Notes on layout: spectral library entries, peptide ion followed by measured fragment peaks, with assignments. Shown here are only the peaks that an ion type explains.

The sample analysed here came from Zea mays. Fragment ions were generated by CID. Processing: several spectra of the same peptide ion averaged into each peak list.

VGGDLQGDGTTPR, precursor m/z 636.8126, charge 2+
272.1666 12 y_2
329.1397 16 b_4
343.1544 10 int(GGDL)
373.2131 8 y_3
414.2272 14 a_5
442.2252 9 b_5
531.2796 21 y_5
553.2568 4 b_6-NH3
558.7514 3 y_11²⁺
570.2817 9 b_6
578.2635 5 y_12-H2O²⁺
587.2727 8 y_12²⁺
627.7883 5 precursor-H2O²⁺
628.2926 8 precursor-NH3²⁺
646.3055 16 y_6
685.3167 6 y_7-H2O
703.3263 100 y_7
742.3218 3 b_8
813.3650 4 y_8-H2O
814.3599 18 y_8-NH3
831.3808 69 y_8
944.4657 23 y_9
1059.4915 6 y_10
1116.5122 6 y_11
1173.5339 13 y_12
Match probability: 99%

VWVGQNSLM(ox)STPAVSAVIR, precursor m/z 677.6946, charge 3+
286.1545 9 b_2
385.2100 6 b_3
406.7436 16 y_8²⁺
458.2979 7 y_4
542.3001 5 a_5
545.3317 18 y_5
546.3277 6 y_5 M+1
570.2936 7 b_5
644.3998 21 y_6
715.4335 16 y_7
753.3512 6 b_7-H2O
771.3664 9 b_7
812.4864 100 y_8
866.4466 6 b_8-H2O
873.4539 6 y_17²⁺
884.4529 9 b_8
913.5360 9 y_9
1000.5608 11 y_10
1001.5731 13 y_10 M+1
Match probability: 99%